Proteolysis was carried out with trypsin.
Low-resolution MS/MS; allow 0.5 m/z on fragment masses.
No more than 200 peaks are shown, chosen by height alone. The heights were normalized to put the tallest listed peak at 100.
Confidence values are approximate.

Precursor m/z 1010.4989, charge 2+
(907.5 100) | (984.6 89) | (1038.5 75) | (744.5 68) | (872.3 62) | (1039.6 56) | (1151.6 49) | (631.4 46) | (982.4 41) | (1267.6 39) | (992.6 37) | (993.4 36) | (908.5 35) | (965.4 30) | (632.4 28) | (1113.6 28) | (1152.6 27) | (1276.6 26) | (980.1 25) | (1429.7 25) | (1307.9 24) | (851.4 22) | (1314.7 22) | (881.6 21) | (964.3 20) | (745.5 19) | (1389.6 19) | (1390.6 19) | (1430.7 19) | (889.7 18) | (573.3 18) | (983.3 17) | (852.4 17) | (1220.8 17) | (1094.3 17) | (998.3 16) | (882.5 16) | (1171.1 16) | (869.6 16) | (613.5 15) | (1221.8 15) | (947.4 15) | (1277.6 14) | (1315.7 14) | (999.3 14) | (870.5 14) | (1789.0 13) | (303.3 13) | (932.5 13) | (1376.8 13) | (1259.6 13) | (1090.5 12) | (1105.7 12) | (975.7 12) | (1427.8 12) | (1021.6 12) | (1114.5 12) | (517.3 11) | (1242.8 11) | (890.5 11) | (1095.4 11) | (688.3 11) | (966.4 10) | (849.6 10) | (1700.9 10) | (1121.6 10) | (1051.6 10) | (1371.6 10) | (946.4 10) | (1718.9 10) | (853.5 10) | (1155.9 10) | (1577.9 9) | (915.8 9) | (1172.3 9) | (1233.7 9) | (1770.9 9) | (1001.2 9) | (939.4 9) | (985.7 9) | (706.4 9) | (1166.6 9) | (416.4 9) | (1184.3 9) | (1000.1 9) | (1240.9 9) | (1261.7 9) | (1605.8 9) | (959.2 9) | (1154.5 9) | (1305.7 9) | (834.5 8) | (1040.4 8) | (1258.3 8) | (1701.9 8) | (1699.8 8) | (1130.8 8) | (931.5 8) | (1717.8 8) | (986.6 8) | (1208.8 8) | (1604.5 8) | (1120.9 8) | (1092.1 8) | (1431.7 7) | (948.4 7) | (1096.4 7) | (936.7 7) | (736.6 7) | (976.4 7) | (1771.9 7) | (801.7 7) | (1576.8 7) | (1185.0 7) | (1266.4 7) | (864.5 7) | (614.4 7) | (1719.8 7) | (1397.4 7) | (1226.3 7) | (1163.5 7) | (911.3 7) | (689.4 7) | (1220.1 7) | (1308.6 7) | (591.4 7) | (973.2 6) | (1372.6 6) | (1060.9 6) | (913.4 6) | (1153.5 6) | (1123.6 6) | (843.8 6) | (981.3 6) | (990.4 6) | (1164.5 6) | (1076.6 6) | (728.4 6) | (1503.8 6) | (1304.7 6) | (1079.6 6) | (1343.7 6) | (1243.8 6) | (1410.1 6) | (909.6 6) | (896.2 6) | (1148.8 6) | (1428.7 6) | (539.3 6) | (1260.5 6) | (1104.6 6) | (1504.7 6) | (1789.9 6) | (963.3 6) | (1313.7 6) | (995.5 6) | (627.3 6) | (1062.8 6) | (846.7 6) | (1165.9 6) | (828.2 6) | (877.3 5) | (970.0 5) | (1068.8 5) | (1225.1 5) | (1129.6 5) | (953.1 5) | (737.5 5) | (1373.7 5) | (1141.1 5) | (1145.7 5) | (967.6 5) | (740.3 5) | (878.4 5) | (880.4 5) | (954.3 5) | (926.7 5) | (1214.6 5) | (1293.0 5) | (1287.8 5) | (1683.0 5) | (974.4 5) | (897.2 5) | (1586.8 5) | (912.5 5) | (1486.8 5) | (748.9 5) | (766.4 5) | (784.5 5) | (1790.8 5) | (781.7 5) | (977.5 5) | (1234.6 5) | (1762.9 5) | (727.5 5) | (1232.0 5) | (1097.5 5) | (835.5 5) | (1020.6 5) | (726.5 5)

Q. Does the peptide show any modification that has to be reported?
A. Negative.

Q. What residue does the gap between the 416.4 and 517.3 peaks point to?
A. Measured gap 100.9 versus residue mass 101.0: a match to threonine (T).

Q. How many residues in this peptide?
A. Residue count: 17.

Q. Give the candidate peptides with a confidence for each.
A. EISNFDYLMYLNTIAGR (0.99)

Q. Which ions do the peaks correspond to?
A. 303.3 is y3, 416.4 is y4, 517.3 is y5, 631.4 is y6, 744.5 is y7, 907.5 is y8, 1038.5 is y9, 1151.6 is y10, 1314.7 is y11, 1429.7 is y12, 889.7 is y15^2, 591.4 is b5, 982.4 is b8, 1113.6 is b9, 1276.6 is b10, 1389.6 is b11, 1503.8 is b12, 1717.8 is b14, 1789.0 is b15, 726.5 is y7-H2O, 727.5 is y7-NH3, 1020.6 is y9-H2O, 573.3 is b5-H2O, 688.3 is b6-H2O, 851.4 is b7-H2O, 965.4 is b8-NH3, 1259.6 is b10-NH3, 1371.6 is b11-H2O, 1699.8 is b14-H2O, 1700.9 is b14-NH3, 1770.9 is b15-H2O, 706.4 is b6 or y12-H2O^2, 745.5 is y7 isotope, 908.5 is y8 isotope, 966.4 is b8-NH3 isotope, 983.3 is b8 isotope, 1039.6 is y9 isotope, 1114.5 is b9 isotope, 1152.6 is y10 isotope, 1260.5 is b10-NH3 isotope, 1277.6 is b10 isotope, 1315.7 is y11 isotope, 1390.6 is b11 isotope, 1430.7 is y12 isotope, 1504.7 is b12 isotope, 1701.9 is b14-NH3 isotope, 1718.9 is b14 isotope, 1789.9 is b15 isotope